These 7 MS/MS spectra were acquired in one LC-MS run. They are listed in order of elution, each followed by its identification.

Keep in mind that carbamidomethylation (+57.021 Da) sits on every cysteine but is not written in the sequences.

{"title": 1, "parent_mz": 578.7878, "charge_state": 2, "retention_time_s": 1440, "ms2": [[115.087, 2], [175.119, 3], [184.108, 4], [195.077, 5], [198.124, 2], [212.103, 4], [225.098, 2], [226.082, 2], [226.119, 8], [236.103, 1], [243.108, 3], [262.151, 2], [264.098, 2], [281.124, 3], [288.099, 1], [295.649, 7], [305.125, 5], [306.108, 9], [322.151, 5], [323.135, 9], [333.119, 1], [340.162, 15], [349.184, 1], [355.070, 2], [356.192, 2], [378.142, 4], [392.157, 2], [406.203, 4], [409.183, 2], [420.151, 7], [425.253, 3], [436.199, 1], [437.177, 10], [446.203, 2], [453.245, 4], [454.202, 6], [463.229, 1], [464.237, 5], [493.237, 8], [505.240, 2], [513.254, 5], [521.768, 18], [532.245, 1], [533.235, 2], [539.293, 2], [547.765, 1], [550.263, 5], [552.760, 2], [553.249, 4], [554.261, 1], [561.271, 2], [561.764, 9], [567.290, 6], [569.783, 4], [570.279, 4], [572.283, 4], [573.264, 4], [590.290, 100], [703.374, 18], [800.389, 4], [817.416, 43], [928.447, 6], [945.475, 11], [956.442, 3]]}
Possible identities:
#1 NPQNLPSGSSR (high)
Mods: none
Error: -1.9 ppm
Protein: Pleckstrin homology domain-containing family A member 1 (PLEKHA1, Q9HB21)
Taxon: Homo sapiens
Assignments: 175.12 is y1 | 262.15 is y2 | 349.18 is y3 | 406.20 is y4 | 493.24 is y5 | 590.29 is y6 | 295.65 is y6(2+) | 703.37 is y7 | 817.42 is y8 | 945.48 is y9 | 521.77 is y10(2+) | 212.10 is b2 | 340.16 is b3 | 454.20 is b4 | 567.29 is b5 | 572.28 is y6-H2O | 573.26 is y6-NH3 | 800.39 is y8-NH3 | 928.45 is y9-NH3 | 464.24 is y9-H2O(2+) | 513.25 is y10-NH3(2+) | 195.08 is b2-NH3 | 322.15 is b3-H2O | 323.14 is b3-NH3 | 436.20 is b4-H2O | 437.18 is b4-NH3 | 550.26 is b5-NH3 | 184.11 is a2 | 539.29 is a5 | 569.78 is precursor-H2O(2+) | 570.28 is precursor-NH3(2+) | 198.12 is internal PQ-CO | 226.12 is internal PQ | 243.11 is internal QN | 356.19 is internal QNL | 453.25 is internal PQNL

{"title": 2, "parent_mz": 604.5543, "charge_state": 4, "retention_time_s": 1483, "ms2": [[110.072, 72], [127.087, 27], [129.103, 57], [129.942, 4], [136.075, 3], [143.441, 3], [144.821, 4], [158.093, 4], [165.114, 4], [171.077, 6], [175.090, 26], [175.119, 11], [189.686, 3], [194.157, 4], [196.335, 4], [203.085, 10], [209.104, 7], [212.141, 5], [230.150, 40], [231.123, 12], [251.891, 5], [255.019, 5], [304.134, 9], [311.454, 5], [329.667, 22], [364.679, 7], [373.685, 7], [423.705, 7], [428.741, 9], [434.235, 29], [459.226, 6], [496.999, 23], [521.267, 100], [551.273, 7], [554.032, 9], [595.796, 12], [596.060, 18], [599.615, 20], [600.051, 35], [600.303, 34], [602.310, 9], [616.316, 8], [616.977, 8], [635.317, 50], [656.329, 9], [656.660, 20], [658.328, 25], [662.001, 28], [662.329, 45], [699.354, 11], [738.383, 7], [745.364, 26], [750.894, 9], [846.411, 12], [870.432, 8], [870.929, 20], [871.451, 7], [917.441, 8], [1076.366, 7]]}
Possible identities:
#1 SESKHAFRPTNAATATSHSTASR (fairly high)
Mods: none
Error: +8.0 ppm
Protein: Pleckstrin homology domain-containing family A member 1 (PLEKHA1, Q9HB21)
Taxon: Homo sapiens
Assignments: 175.12 is y1 | 434.24 is y4 | 521.27 is y5 | 658.33 is y6 | 329.67 is y6(2+) | 745.36 is y7 | 846.41 is y8 | 423.71 is y8(2+) | 917.44 is y9 | 459.23 is y9(2+) | 616.32 is y18(3+) | 662.00 is y19(3+) | 699.35 is b13(2+) | 158.09 is y1-NH3 | 209.10 is y4-NH3(2+) | 870.43 is b17-H2O(2+) | 870.93 is b17-NH3(2+) | 600.05 is precursor-H2O(4+) | 600.30 is precursor-NH3(4+) | 110.07 is imm H | 662.33 is y19(3+) 13C

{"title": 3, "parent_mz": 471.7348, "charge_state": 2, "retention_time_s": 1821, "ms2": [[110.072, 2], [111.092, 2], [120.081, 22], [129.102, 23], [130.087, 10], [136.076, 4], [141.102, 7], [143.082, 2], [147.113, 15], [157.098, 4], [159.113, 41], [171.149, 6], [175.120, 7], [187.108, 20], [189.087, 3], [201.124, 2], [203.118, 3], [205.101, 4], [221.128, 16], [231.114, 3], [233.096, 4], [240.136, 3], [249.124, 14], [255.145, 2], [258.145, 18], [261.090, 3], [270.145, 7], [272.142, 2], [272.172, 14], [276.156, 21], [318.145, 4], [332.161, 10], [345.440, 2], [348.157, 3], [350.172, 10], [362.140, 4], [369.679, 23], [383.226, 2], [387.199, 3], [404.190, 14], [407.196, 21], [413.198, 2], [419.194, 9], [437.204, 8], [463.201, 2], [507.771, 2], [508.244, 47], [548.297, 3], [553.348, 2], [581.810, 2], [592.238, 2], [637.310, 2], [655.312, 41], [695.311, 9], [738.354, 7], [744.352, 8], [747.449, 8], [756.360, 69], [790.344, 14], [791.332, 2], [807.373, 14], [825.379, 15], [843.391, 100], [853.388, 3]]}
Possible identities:
#1 VSTFTMEK (high)
Mods: none
Error: +2.4 ppm
Protein: Pleckstrin homology domain-containing family A member 1 (PLEKHA1, Q9HB21)
Taxon: Homo sapiens
Assignments: 147.11 is y1 | 276.16 is y2 | 407.20 is y3 | 508.24 is y4 | 655.31 is y5 | 756.36 is y6 | 843.39 is y7 | 187.11 is b2 | 129.10 is y1-H2O | 130.09 is y1-NH3 | 258.15 is y2-H2O | 738.35 is y6-H2O | 369.68 is y6-H2O(2+) | 825.38 is y7-H2O | 413.20 is y7-H2O(2+) | 270.15 is b3-H2O | 159.11 is a2 | 189.09 is internal ST | 205.10 is internal TM-CO | 221.13 is internal TF-CO | 231.11 is internal TF-H2O | 233.10 is internal TM | 249.12 is internal TF | 261.09 is internal ME | 332.16 is internal TFT-H2O | 350.17 is internal TFT | 362.14 is internal TME | 437.20 is internal STFT | 120.08 is imm F

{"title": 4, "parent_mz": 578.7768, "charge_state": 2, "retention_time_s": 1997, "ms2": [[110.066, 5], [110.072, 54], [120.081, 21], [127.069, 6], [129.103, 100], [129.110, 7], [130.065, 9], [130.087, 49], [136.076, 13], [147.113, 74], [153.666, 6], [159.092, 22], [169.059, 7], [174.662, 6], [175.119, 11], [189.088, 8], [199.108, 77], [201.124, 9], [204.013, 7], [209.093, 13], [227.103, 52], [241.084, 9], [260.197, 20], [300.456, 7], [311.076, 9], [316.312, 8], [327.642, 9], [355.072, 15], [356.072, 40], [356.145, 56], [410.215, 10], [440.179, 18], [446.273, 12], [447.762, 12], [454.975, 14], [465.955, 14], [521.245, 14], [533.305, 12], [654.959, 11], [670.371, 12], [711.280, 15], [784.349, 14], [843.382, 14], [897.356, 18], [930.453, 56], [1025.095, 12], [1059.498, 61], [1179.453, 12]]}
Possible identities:
#1 PEEMHSWIK (high)
Mods: none
Error: +0.7 ppm
Protein: Pleckstrin homology domain-containing family A member 1 (PLEKHA1, Q9HB21)
Taxon: Homo sapiens
Assignments: 147.11 is y1 | 260.20 is y2 | 446.27 is y3 | 533.31 is y4 | 670.37 is y5 | 930.45 is y7 | 1059.50 is y8 | 227.10 is b2 | 356.15 is b3 | 711.28 is b6 | 897.36 is b7 | 129.10 is y1-H2O | 130.09 is y1-NH3 | 521.25 is y8-H2O(2+) | 209.09 is b2-H2O | 440.18 is b7-H2O(2+) | 199.11 is a2 | 110.07 is imm H | 159.09 is imm W

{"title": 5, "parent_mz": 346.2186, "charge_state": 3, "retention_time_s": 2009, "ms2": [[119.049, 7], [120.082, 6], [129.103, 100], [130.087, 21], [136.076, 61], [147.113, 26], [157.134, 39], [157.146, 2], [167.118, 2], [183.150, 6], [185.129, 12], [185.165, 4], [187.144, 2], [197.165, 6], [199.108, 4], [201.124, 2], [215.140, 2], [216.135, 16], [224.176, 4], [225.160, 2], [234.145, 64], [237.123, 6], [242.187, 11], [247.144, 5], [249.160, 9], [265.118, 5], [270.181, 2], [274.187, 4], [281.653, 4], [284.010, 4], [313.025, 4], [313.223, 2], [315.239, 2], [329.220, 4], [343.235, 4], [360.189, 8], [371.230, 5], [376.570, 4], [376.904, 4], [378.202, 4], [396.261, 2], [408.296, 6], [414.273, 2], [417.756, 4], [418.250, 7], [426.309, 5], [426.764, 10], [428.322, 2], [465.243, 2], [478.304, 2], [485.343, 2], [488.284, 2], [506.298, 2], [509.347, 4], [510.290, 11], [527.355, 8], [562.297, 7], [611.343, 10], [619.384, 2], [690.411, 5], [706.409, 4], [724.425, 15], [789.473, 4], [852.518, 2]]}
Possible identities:
#1 AIKLTYISK (high)
Mods: none
Error: +1.1 ppm
Protein: Pleckstrin homology domain-containing family A member 1 (PLEKHA1, Q9HB21)
Taxon: Homo sapiens
Assignments: 147.11 is y1 | 234.15 is y2 | 510.29 is y4 | 611.34 is y5 | 724.43 is y6 | 852.52 is y7 | 426.76 is y7(2+) | 185.13 is b2 | 313.22 is b3 | 426.31 is b4 | 527.36 is b5 | 129.10 is y1-H2O | 130.09 is y1-NH3 | 216.14 is y2-H2O | 329.22 is y3-H2O | 706.41 is y6-H2O | 417.76 is y7-H2O(2+) | 418.25 is y7-NH3(2+) | 167.12 is b2-H2O | 408.30 is b4-H2O | 509.35 is b5-H2O | 157.13 is a2 | 187.14 is internal LT-CO | 201.12 is internal IS | 215.14 is internal LT | 237.12 is internal TY-CO | 242.19 is internal IK | 265.12 is internal TY | 343.24 is internal KLT | 360.19 is internal LTY-H2O | 378.20 is internal LTY | 506.30 is internal KLTY | 136.08 is imm Y

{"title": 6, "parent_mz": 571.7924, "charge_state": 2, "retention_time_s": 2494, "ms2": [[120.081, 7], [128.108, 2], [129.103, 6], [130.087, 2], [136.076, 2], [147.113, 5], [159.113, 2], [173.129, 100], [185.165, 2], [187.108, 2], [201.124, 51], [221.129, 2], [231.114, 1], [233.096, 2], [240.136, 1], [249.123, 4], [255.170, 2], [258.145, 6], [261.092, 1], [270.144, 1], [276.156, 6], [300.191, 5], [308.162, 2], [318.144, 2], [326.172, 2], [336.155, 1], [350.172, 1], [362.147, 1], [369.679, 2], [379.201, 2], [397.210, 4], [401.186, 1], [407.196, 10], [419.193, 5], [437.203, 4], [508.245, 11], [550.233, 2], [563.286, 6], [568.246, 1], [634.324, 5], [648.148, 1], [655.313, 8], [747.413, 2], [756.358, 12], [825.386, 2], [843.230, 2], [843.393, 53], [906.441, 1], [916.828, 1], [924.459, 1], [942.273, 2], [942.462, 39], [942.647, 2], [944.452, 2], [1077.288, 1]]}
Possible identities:
#1 SLVSTFTMEK (high)
Mods: none
Error: +1.2 ppm
Protein: Pleckstrin homology domain-containing family A member 1 (PLEKHA1, Q9HB21)
Taxon: Homo sapiens
Assignments: 147.11 is y1 | 276.16 is y2 | 407.20 is y3 | 508.25 is y4 | 655.31 is y5 | 756.36 is y6 | 843.39 is y7 | 942.46 is y8 | 201.12 is b2 | 300.19 is b3 | 129.10 is y1-H2O | 130.09 is y1-NH3 | 258.15 is y2-H2O | 369.68 is y6-H2O(2+) | 825.39 is y7-H2O | 924.46 is y8-H2O | 173.13 is a2 | 159.11 is internal VS-CO | 187.11 is internal VS | 221.13 is internal TF-CO | 231.11 is internal TF-H2O | 233.10 is internal TM | 249.12 is internal TF | 261.09 is internal ME | 318.14 is internal STF-H2O | 336.16 is internal STF | 350.17 is internal TFT | 437.20 is internal STFT | 120.08 is imm F

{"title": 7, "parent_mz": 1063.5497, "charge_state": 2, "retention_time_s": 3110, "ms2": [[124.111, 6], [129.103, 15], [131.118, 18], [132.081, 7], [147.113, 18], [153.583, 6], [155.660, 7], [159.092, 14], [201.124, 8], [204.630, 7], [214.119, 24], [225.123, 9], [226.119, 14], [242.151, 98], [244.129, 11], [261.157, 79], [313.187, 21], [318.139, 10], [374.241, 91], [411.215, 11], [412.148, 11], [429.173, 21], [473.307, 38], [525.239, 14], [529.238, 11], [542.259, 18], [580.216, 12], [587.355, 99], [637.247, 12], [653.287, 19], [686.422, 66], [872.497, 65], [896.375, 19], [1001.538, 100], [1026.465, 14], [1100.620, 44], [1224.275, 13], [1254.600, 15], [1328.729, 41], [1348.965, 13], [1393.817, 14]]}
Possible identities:
#1 LQANDQQDLVEWVNVLNK (high)
Mods: none
Error: +2.1 ppm
Protein: Pleckstrin homology domain-containing family A member 1 (PLEKHA1, Q9HB21)
Taxon: Homo sapiens
Assignments: 147.11 is y1 | 261.16 is y2 | 374.24 is y3 | 473.31 is y4 | 587.36 is y5 | 686.42 is y6 | 872.50 is y7 | 1001.54 is y8 | 1100.62 is y9 | 1328.73 is y11 | 242.15 is b2 | 313.19 is b3 | 542.26 is b5 | 1254.60 is b11 | 129.10 is y1-H2O | 244.13 is y2-NH3 | 225.12 is b2-NH3 | 525.24 is b5-NH3 | 653.29 is b6-NH3 | 896.38 is b8-NH3 | 214.12 is internal VN | 429.17 is internal QAND | 529.24 is internal EWVN | 159.09 is imm W

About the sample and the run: Sample species: Homo sapiens. Fragmented using HCD.